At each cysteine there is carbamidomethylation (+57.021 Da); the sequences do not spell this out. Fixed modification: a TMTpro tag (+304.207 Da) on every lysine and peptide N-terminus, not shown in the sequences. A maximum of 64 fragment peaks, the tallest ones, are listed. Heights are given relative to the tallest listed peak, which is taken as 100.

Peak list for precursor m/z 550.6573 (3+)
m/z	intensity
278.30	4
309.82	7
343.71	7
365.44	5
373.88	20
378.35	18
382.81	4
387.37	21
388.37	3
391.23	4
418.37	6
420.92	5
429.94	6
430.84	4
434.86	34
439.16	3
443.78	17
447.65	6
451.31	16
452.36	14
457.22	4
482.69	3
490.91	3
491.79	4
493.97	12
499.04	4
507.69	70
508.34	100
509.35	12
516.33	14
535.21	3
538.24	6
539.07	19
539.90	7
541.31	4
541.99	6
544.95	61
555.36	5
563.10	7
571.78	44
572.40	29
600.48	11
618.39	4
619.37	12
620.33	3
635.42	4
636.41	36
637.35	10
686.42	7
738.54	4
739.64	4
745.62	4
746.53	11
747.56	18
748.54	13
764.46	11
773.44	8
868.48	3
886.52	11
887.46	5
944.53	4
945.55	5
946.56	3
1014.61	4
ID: LHMSLQQGK
Match probability: 0.99
Runners-up: nothing close
Mods: only the fixed ones | Formula: C60[13C]14H126N16[15N]4O19S | Calculated monoisotopic mass: 1648.9580 Da | Precursor mass error: -4.8 ppm | Cleavages seen: 8 of 8 | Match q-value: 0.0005 | Protein's organism: Homo sapiens | Order not fixed by the main ion series: none
Fragment annotation: {"343.71": "b3 2+", "378.35": "b4-H2O 2+", "382.81": "y4 2+", "387.37": "b4 2+", "418.37": "b1", "434.86": "b5-H2O 2+", "443.78": "b5 2+", "451.31": "y1", "507.69": "b6 2+", "508.34": "y2", "509.35": "y2 iso1", "544.95": "parent-H2O 3+", "555.36": "b2", "571.78": "b7 2+", "600.48": "b8 2+", "618.39": "y3-H2O", "619.37": "y3-NH3", "620.33": "y3-NH3 iso1", "636.41": "y3", "637.35": "y3 iso1", "686.42": "b3", "764.46": "y4", "773.44": "b4", "868.48": "b5-H2O", "886.52": "b5", "887.46": "b5 iso1", "1014.61": "b6"}

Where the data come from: The sample material stems from Homo sapiens. Recorded for this sample: strain: HEK293A; material: cells; extract: streptavidin pulldown of biotinylated proteins; multiplexed conditions: Galphaq(Q209L)-TurboID, Galphaq(wild type)-TurboID, TurboID-CaaX control. Digestion was done with trypsin. Spectra were acquired by CID fragmentation; the instrument was Orbitrap Fusion. MS2 resolution: low (0.5 m/z tolerance).